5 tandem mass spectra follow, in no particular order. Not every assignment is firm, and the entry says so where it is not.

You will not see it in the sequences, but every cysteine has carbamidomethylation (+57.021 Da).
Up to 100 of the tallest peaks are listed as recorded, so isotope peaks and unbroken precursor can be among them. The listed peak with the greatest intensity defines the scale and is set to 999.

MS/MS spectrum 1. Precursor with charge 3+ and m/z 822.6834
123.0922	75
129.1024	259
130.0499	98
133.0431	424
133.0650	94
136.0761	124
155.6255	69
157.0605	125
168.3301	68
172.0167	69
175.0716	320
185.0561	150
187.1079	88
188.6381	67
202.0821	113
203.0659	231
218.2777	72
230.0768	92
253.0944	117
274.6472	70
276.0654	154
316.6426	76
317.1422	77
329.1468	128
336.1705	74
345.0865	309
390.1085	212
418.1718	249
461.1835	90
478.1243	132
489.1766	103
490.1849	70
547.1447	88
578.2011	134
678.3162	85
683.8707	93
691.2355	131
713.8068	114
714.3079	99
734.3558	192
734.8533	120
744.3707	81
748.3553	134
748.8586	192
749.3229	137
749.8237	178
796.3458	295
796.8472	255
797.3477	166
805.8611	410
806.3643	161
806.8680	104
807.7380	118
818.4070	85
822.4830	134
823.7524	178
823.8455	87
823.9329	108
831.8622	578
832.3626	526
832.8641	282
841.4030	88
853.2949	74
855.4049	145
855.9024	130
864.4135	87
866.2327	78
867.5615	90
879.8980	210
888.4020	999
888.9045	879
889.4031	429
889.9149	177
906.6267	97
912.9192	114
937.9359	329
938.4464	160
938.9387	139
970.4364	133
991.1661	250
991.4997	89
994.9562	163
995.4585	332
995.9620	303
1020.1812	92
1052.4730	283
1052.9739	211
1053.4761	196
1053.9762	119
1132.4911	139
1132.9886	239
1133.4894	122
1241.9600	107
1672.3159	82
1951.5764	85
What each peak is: 418.17 y3, 578.20 y4, 796.35 y12 2+, 831.86 y13 2+, 888.40 y14 2+, 937.94 y15 2+, 994.96 y16 2+, 1052.47 y17 2+, 1132.49 y18 2+, 203.07 b2, 478.12 b4, 691.24 b6, 879.90 y14-NH3 2+, 185.06 b2-H2O, 345.09 b3-H2O, 175.07 a2, 202.08 DN-CO internal, 230.08 DN internal, 253.09 HD internal, 276.07 CD internal, 329.15 DNV internal, 390.11 CDN internal, 489.18 CDNV internal, 133.04 imm(C(cam)), 136.08 imm(Y), 796.85 y12 2+ isotope, 797.35 y12 2+ 2nd isotope, 832.36 y13 2+ isotope, 832.86 y13 2+ 2nd isotope, 888.90 y14 2+ isotope, 889.40 y14 2+ 2nd isotope, 995.46 y16 2+ isotope, 995.96 y16 2+ 2nd isotope, 1052.97 y17 2+ isotope, 1053.48 y17 2+ 2nd isotope, 1053.98 y17 2+ 3rd isotope, 1132.99 y18 2+ isotope, 1133.49 y18 2+ 2nd isotope
Best candidate: DSCDNVIAGFRYKCTTCHDF (prob. 90%)

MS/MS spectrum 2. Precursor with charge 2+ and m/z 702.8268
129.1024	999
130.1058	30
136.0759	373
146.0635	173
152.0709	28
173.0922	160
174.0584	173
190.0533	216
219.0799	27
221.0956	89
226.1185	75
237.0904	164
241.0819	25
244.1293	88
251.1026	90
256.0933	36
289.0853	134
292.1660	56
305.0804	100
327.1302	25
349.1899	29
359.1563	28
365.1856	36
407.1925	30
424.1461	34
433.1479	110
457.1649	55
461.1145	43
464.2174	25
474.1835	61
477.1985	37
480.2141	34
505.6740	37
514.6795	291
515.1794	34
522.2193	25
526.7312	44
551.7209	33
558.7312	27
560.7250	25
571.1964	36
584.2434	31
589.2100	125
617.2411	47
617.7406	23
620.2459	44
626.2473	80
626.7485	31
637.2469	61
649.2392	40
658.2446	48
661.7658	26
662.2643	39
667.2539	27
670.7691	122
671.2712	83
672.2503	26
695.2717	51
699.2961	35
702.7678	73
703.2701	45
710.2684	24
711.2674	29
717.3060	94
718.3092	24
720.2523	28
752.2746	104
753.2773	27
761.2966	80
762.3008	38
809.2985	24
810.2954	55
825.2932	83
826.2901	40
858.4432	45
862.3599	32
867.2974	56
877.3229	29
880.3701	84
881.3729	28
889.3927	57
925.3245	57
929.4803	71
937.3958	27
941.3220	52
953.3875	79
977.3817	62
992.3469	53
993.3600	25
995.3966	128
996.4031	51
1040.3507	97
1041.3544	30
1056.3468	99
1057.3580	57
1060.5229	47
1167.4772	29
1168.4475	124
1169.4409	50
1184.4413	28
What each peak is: 858.44 y8, 929.48 y9, 1060.52 y10, 256.09 b3-H2O, 327.13 b4-H2O
Best candidate: DGTAMAARAGLQNE (prob. 90%)

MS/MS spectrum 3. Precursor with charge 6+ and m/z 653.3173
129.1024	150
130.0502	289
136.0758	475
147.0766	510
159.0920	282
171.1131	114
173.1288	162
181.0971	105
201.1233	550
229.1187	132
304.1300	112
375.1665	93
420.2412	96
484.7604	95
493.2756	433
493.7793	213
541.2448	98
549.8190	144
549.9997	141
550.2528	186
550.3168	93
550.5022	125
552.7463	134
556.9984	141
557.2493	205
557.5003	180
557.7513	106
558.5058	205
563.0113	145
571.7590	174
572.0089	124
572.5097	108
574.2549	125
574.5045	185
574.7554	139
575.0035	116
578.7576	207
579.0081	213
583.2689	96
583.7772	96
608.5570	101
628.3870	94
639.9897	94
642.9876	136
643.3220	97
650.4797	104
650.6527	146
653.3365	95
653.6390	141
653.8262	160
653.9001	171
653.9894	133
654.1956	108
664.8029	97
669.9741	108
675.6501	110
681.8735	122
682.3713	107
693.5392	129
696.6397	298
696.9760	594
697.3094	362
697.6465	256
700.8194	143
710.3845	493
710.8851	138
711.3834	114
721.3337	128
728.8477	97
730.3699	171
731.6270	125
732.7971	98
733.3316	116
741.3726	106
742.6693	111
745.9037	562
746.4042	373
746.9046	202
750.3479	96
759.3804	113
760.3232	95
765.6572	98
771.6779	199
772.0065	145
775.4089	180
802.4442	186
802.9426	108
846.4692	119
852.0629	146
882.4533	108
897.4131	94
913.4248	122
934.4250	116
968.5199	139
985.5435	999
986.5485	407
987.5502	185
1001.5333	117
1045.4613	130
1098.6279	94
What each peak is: 147.08 y1, 775.41 y6, 985.54 y8, 493.28 y8 2+, 1098.63 y9, 549.82 y9 2+, 681.87 y11 2+, 710.38 y12 2+, 745.90 y13 2+, 802.44 y14 2+, 583.27 b9 2+, 664.80 b10 2+, 696.64 b17 3+, 130.05 y1-NH3, 968.52 y8-NH3, 484.76 y8-NH3 2+, 574.76 b9-NH3 2+, 650.48 precursor-NH3 6+, 136.08 imm(Y), 493.78 y8 2+ isotope, 550.32 y9 2+ isotope, 650.65 precursor-NH3 6+ isotope, 682.37 y11 2+ isotope, 696.98 b17 3+ isotope, 697.31 b17 3+ 2nd isotope, 697.65 b17 3+ 3rd isotope, 710.89 y12 2+ isotope, 711.38 y12 2+ 2nd isotope, 746.40 y13 2+ isotope, 746.90 y13 2+ 2nd isotope, 802.94 y14 2+ isotope, 986.55 y8 isotope, 987.55 y8 2nd isotope
Best candidate: DM(ox)FRKNEEVYGVHSTYDHSLAGYTLPLQRKDTQ (prob. 90%)

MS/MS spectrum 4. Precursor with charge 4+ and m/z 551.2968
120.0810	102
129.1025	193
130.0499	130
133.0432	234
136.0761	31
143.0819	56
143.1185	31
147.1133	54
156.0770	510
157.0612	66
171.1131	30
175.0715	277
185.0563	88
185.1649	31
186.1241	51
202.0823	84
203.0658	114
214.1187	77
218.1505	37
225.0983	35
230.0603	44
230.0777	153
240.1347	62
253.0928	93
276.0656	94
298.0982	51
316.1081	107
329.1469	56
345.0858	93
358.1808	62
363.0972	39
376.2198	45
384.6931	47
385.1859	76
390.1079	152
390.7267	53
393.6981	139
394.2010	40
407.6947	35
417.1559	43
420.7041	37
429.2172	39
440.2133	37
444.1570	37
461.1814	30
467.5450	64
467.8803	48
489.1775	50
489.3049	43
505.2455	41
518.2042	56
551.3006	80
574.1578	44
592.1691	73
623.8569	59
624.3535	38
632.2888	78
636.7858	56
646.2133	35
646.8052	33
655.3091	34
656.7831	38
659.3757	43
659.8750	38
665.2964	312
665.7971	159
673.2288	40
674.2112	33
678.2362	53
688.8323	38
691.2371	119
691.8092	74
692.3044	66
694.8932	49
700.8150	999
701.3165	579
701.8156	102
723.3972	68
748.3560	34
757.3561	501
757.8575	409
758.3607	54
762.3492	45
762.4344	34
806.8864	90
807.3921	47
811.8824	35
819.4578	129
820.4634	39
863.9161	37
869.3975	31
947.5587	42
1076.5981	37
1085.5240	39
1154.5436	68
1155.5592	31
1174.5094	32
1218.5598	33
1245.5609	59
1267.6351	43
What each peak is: 147.11 y1, 218.15 y2, 376.22 y4, 489.30 y5, 762.43 y8, 819.46 y9, 947.56 y10, 1076.60 y11, 623.86 y13 2+, 659.38 y14 2+, 694.89 y15 2+, 253.09 b2, 407.69 b7 2+, 129.10 y1-H2O, 505.25 b10-H2O 2+, 225.10 a2, 120.08 imm(F), 624.35 y13 2+ isotope, 659.88 y14 2+ isotope, 820.46 y9 isotope
Best candidate: DHTKNFAAAAVEKGTTAIGTAK (prob. 90%)

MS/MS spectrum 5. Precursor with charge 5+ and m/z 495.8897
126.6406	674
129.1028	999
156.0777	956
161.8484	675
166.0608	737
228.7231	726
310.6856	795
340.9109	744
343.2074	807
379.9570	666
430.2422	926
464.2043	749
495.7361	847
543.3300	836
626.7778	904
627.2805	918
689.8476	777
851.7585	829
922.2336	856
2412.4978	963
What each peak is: 343.21 y3, 430.24 y4, 543.33 y5
Best candidate: DVRELLLHQSKAILGKMLSPAR (prob. 60%)

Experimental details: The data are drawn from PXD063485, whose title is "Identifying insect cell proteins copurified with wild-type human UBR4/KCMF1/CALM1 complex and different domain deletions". Taxon: Trichoplusia ni. Conditions of this sample: strain: High Five cells; material: purified recombinant human UBR4/KCMF1/CALM1 complex with copurified insect proteins; extract: HisTrap affinity and size-exclusion purification. The proteins underwent Asp-N digestion. Data were collected with HCD fragmentation on Orbitrap Exploris 480.